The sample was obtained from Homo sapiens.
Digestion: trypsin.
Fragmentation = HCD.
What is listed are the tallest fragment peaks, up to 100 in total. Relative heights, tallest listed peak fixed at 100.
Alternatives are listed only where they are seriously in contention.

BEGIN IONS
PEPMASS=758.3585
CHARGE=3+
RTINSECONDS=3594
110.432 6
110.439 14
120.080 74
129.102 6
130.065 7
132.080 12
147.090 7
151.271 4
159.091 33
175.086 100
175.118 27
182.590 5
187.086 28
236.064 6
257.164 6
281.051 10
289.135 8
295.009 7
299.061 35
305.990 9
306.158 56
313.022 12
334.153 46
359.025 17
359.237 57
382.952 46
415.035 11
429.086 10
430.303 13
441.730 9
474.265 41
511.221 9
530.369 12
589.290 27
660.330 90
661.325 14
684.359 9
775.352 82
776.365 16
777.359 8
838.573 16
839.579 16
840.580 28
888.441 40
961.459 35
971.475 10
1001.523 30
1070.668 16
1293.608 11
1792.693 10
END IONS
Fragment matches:
mz,ion
175.118,y1+ +R
359.237,y3+ +LA
474.265,y4+ +D
589.290,y5+ +D
660.330,y6+ +A
775.352,y7+ +D
888.441,y8+ +I
1001.523,y9+ +L
334.153,b2+ +FW
961.459,y17-H2O++
306.158,a2+
120.080,imm F
159.091,imm W
Leading candidate: FWELDTDHDLLIDADDLAR
Est. probability: 99%
Calculated monoisotopic mass: 2272.0648 Da
Precursor error: -4.9 ppm
Organism: Homo sapiens
Observed mass: 2272.054 Da